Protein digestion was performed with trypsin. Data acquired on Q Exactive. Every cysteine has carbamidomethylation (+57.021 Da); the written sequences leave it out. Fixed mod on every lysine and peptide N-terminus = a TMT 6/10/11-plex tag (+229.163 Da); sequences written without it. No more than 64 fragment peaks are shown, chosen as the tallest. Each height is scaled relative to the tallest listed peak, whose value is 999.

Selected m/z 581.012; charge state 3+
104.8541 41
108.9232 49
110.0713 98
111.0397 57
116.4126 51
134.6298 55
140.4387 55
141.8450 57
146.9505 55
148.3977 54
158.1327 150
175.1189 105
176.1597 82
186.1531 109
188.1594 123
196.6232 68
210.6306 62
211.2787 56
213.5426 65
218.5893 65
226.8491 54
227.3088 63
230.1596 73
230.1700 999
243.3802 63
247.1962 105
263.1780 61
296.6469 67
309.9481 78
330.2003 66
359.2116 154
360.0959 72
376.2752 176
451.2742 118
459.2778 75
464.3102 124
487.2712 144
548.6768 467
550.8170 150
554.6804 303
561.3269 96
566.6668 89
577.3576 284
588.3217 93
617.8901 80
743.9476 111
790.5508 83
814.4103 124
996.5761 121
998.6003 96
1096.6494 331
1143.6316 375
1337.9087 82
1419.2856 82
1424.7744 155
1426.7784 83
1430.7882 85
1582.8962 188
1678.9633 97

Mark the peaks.
ion	m/z
y1	376.2752
y3	790.5508
y4 2+	464.3102
y6 2+	577.3576
b1	359.2116
b2	487.2712
b3	588.3217
b5	814.4103
a2	459.2778
imm(H)	110.0713
whole tag	230.1700

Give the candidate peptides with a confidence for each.
1. EQTPEHGKK - high

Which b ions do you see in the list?
b1, b2, b3 and b5.

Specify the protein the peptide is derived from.
Ribosomal L1 domain-containing protein 1 (RSL1D1, O76021), residues 338 to 346.